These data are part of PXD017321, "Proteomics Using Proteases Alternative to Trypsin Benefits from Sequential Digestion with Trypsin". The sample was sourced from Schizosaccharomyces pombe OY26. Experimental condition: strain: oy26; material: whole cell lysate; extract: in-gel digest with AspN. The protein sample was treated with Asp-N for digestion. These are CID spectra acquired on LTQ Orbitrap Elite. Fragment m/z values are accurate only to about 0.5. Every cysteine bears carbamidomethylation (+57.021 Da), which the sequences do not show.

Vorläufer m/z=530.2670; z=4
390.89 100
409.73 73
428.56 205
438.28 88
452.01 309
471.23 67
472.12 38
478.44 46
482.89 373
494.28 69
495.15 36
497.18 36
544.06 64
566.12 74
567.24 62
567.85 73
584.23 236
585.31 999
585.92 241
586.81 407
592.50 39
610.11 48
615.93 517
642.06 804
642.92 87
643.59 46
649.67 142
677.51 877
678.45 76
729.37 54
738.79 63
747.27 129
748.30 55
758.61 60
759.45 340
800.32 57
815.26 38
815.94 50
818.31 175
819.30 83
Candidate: DGTSGALYAIFFHGFAKGMK [99%]
PTMs: none; Calculated mass: 2117.0404 Da; Precursor error: -0.7 ppm; Explained intensity: 71%; Bond coverage: 7 of 19; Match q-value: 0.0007; Source protein: Dihydroxyacetone kinase 1 (dak1, O13902); Location: 456-475; Organism: Schizosaccharomyces pombe; Measured neutral mass: 2117.039 Da; Stretches of unproven order: D1-G2, G5-Y8, H13-K20
Peak annotations: y10+++ = 390.89, y11+++ = 428.56, y8++ = 438.28, y12+++ = 452.01, b6-H2O = 471.23, b7-H2O = 584.23, y10++ = 585.31, y16+++ = 586.81, y17+++ = 615.93, y11++ = 642.06, y18+++ = 649.67, y12++ = 677.51, b8-H2O = 747.27, b8-H2O 13C = 748.30, b9-H2O = 818.31, b9-H2O 13C = 819.30